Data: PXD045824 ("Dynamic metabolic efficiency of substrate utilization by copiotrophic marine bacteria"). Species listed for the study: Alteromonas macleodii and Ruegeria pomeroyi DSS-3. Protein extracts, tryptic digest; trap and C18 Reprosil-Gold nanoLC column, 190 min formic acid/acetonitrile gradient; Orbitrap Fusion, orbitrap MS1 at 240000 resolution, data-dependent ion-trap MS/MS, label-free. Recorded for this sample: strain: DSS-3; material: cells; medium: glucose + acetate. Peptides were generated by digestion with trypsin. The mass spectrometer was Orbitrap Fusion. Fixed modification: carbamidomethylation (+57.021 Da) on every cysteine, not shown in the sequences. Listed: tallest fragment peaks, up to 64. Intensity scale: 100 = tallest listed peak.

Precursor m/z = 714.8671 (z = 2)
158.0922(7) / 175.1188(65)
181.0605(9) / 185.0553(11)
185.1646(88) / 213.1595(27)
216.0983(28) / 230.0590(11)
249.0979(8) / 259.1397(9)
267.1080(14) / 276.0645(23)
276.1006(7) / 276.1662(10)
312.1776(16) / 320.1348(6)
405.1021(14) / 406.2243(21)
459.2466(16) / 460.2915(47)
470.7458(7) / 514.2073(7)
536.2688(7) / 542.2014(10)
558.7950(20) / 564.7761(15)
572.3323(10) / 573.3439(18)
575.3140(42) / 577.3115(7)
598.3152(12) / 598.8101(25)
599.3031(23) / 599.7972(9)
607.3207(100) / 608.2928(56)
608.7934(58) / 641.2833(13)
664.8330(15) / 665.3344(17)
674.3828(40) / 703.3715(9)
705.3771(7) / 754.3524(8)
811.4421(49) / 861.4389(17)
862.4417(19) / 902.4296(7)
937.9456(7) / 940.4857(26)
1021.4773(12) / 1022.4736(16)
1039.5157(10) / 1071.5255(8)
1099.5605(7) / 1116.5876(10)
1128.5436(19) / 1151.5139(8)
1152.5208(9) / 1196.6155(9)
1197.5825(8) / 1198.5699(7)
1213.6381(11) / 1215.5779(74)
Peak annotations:
ion	m/z
y1 +R	175.12
y2 +T	276.17
y4 +AI	460.29
y5 +D	575.31
y6 +V	674.38
y7 +H	811.44
y7 2+	406.22
y8 +E	940.49
y8 2+	470.75
y9 +M	1071.53
y9 2+	536.27
y10 +G	1128.54
y10 2+	564.78
y11 +S	1215.58
y11 2+	608.29
y12 2+ +I	664.83
b2 +VI	213.16
b7	754.35
y1-NH3	158.09
y2-NH3	259.14
b10-H2O	1021.48
a2	185.16
int(EH-H2O)	249.10
int(EH)	267.11
int(SGM)	276.10
y11 2+ isotope	608.79
y12 2+ isotope	665.33
b10-H2O isotope	1022.47
Proposed sequence: VISGMEHVDAITR at M+1 - 90%
PTMs: none | Formula: C60H102N18O20S | Bonds covered: 11 of 12
Another precursor seems to contribute: CDECGTMLFHR, 2+, precursor 713.29. Ions: b2 276.06, y2 312.18, y3 459.25, y4 572.33, y5 703.37, y7 861.44